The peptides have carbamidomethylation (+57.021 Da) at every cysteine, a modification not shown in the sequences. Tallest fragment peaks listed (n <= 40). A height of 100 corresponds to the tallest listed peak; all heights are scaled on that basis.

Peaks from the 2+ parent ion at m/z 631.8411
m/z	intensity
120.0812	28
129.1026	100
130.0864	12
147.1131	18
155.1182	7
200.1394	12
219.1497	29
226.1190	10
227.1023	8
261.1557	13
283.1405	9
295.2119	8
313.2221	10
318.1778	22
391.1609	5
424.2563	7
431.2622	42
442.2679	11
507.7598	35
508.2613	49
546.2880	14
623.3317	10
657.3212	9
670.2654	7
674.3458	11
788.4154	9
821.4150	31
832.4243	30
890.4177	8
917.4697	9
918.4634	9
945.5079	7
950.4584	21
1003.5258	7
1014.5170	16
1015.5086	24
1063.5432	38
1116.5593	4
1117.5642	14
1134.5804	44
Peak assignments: 147.11: y1; 261.16: y2; 318.18: y3; 431.26: y4; 546.29: y5; 674.35: y6; 821.42: y7; 950.46: y8; 1063.54: y9; 1134.58: y10; 200.14: b2; 313.22: b3; 442.27: b4; 832.42: b7; 945.51: b8; 1116.56: b10; 129.10: y1-H2O; 130.09: y1-NH3; 657.32: y6-NH3; 295.21: b3-H2O; 424.26: b4-H2O; 623.33: prec-NH3 2+; 391.16: FQD internal; 120.08: imm F
First choice: KALEFQDLGNK
Match probability: 99%
Mods: none | Formula: C56H91N15O18 | Precursor error: +0.8 ppm | Species: Homo sapiens | Order not shown by the fragments: none

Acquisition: Material from Homo sapiens was analysed. Proteolysis: trypsin. The fragments were produced by HCD.